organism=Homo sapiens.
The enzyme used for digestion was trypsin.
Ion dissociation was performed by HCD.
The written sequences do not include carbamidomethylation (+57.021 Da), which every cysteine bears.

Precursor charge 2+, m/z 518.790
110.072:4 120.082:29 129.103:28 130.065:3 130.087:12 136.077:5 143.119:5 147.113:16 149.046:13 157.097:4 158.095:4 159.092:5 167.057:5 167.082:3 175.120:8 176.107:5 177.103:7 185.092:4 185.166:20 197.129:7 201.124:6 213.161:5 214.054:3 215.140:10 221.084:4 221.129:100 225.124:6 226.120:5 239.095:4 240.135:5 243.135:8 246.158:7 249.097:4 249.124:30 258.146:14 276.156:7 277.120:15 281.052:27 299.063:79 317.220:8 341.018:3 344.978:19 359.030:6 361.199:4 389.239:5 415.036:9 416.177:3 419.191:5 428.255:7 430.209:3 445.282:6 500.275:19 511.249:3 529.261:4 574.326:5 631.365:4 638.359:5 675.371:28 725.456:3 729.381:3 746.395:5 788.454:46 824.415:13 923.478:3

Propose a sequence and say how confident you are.
TFITQ[Deamidated]QGIK (confidence 95%)

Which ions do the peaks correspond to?
immonium F 120.082
y1-18 129.103
y1-17 130.087
y1 147.113
a2 221.129
b2 249.124
y3 317.220
internal TQ[Deamidated]QG 416.177
y4-17 428.255
y4 445.282
y5 574.326
y6 675.371
y7 788.454

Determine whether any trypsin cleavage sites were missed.
Zero.

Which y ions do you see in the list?
y1, y3, y4, y5, y6 and y7.

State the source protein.
AP-2 complex subunit mu (AP2M1, Q96CW1), residues 131 to 139.